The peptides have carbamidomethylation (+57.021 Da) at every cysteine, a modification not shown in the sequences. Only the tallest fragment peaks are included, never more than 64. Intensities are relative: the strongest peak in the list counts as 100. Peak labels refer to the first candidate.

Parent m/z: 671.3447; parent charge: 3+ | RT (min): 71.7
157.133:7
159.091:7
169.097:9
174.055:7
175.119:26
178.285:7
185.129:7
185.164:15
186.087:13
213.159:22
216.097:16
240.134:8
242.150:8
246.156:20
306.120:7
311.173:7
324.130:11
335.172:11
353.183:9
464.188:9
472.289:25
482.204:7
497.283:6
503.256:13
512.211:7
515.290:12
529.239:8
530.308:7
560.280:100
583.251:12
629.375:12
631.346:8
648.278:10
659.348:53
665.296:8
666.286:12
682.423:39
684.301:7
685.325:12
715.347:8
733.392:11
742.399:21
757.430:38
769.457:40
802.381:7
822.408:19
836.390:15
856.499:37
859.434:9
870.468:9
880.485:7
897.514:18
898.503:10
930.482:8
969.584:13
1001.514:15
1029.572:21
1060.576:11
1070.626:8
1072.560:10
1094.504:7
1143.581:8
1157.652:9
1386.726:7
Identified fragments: y1 at 175.119; y4 at 472.289; y6 at 682.423; y7 at 769.457; y8 at 897.514; y9 at 1060.576; y13 at 1386.726; y14++ at 742.399; b2 at 216.097; b6 at 529.239; y8-NH3 at 880.485; y14-H2O++ at 733.392; b6-NH3 at 512.211; int(PPGT) at 353.183
What it could be:
#1 NTNAGAPPGTAYQSPLPLSR 90%
Modified residues: none; Chemical formula: C87H138N26O29; Precursor mass error: -0.0 ppm; Intensity explained: 26%; Protein match: 2-oxoglutarate dehydrogenase complex component E1 (OGDH, Q02218); Location: 82-101; Taxon: Homo sapiens; Stretches of unproven order: N1-T2, N3-A6, P8-A11, P15-L16, P17-S19

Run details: The sample originates from Homo sapiens. The sample was digested using trypsin. Mass spectrometer: Orbitrap Fusion Lumos. Fragmentation method: HCD.